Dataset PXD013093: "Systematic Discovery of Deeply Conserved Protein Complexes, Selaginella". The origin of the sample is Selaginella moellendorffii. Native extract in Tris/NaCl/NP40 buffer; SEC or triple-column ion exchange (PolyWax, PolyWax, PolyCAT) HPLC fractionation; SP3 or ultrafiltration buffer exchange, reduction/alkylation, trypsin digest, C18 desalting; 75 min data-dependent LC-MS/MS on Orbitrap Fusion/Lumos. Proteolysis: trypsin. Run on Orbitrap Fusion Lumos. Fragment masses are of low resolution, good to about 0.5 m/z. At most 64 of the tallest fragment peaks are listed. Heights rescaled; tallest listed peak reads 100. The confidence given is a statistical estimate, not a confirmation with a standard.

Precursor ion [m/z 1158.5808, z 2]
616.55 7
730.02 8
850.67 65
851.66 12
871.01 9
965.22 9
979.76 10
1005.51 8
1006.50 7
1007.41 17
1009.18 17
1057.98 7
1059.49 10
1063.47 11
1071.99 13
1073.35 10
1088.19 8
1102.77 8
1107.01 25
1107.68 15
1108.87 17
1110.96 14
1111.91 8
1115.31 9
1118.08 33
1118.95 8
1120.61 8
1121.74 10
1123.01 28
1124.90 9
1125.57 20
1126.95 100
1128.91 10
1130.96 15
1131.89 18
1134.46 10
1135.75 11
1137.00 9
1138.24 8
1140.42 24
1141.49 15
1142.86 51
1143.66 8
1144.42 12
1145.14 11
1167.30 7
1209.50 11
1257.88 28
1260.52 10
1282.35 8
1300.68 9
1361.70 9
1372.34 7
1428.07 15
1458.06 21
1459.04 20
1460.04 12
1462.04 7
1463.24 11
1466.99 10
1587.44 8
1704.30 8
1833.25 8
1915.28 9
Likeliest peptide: VSIALEEM[+15.9949]GLDYEPHTINIR (near certain)
Calculated monoisotopic mass: 2315.1467 Da; Bonds covered: 9 of 19; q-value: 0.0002; Neutral mass: 2315.147 Da
Interpreted peaks: 850.67 = y7, 1142.86 = y9, 1257.88 = y10, 1009.18 = y17(2+), 1428.07 = y12, 851.66 = y7+i, 1466.99 = b13, 979.76 = y8, 1915.28 = b17, 1143.66 = y9+i, 1833.25 = y15, 616.55 = y5